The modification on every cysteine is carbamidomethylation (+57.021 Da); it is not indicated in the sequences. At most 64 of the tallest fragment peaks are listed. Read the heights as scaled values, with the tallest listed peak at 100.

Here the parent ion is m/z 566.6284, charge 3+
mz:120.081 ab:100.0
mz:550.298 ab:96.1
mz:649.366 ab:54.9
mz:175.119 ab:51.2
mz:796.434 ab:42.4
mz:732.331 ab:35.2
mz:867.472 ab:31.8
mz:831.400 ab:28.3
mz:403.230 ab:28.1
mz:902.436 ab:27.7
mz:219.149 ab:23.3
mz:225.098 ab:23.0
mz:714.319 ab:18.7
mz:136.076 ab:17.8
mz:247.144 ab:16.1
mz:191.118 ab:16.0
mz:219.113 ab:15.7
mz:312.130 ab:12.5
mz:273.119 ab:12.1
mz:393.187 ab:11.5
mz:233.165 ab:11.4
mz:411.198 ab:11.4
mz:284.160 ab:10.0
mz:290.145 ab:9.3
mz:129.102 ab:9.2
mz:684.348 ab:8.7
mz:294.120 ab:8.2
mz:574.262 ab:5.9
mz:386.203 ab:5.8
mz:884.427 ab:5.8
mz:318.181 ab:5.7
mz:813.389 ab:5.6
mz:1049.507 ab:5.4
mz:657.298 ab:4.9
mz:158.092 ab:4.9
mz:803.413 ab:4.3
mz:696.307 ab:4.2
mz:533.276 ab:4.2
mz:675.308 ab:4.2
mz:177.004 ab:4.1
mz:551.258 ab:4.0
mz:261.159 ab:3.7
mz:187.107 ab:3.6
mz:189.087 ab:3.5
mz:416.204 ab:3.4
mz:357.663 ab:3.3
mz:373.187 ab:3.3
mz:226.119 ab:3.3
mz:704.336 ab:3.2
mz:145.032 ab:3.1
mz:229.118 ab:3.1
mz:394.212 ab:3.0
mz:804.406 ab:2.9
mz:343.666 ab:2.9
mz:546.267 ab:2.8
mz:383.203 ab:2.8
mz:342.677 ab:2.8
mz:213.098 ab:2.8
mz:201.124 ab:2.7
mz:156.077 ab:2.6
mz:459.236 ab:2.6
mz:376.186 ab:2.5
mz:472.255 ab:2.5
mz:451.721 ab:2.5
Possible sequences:
  SHSVYTGVAFVFIDR (firm, 99%)
Modified residues: none
Molecular formula: C79H116N20O22
Matched intensity: 91%
Cleavages seen: 13 of 14
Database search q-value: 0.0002
From protein: dTTP/UTP pyrophosphatase (maf, C7GAA4)
Position in protein: 111-125
Protein's organism: Roseburia intestinalis
Order not fixed by the main ion series: S1-H2
Peak labels:
120.081,Imm-F
550.298,y4
649.366,y5
175.119,y1
796.434,y6
732.331,b7
867.472,y7
831.400,b8
403.230,y3
902.436,b9
219.149,int(FV-CO)
225.098,b2
714.319,b7-H2O
136.076,Imm-Y
247.144,int(FV)
191.118,int(AF-CO)
219.113,int(AF)
312.130,b3
273.119,y2-NH3
393.187,b4-H2O
233.165,int(FI-CO)
411.198,b4
290.145,y2
294.120,b3-H2O
574.262,b5
386.203,y3-NH3
884.427,b9-H2O
318.181,int(VAF)
813.389,b8-H2O
1049.507,b10
657.298,b6-H2O
158.092,y1-NH3
533.276,y4-NH3
675.308,b6
261.159,int(FI)
187.107,int(SV)
416.204,b8++
357.663,b7-H2O++
704.336,a7
229.118,int(ID)
394.212,int(FVF)
546.267,a5
383.203,a4
201.124,int(ID-CO)
376.186,int(FID)
451.721,b9++

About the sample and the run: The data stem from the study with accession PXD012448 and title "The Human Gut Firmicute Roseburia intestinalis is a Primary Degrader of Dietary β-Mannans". Sample: Roseburia intestinalis L1-82. Conditions of this sample: strain: L1-82; genome: PRJNA30005; medium: YCFA with 0.5% acetylated galactoglucomannan; time: mid-exponential phase. The proteins were cleaved with trypsin. Instrument: Q Exactive; fragmentation: HCD.